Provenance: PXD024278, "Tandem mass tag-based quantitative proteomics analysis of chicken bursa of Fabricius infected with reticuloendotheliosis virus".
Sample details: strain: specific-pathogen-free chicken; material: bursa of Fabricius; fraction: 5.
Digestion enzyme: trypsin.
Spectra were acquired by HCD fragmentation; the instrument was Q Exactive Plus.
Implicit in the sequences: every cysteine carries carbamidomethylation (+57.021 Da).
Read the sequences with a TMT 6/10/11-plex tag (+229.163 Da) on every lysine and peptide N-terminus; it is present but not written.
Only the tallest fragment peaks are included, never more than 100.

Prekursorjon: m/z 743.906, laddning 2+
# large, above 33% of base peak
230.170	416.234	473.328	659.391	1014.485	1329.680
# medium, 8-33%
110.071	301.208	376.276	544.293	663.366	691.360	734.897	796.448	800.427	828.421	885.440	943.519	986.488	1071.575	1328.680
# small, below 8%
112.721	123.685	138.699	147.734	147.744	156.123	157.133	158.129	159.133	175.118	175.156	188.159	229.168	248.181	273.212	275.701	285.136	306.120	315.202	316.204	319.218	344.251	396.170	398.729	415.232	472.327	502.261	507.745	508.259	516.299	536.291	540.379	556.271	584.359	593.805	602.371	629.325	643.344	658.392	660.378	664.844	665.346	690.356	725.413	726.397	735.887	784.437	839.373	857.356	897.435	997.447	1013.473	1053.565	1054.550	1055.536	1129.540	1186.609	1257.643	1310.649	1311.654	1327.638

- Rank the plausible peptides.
  ADQFHGEPK, 99%

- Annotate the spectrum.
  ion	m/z
immonium H	110.071
tag ion	230.170
a1	273.212
FH internal	285.136
b1	301.208
y1	376.276
y5^2	398.729
b2	416.234
y2	473.328
b7^2	507.745
a3	516.299
y7^2	536.291
b3	544.293
b8^2	556.271
y3-H2O	584.359
y8^2	593.805
y3	602.371
y4	659.391
a4	663.366
b4	691.360
parent-H2O^2	734.897
y5	796.448
a5	800.427
b5	828.421
b6	885.440
y6	943.519
a7	986.488
b7-NH3	997.447
b7	1014.485
y7-H2O	1053.565
y7-NH3	1054.550
y7	1071.575
y8	1186.609

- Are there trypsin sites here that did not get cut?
  The peptide contains none.

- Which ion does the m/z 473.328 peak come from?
  It is y2 at m/z 473.328: the last 2 residues (PK), charge 1+.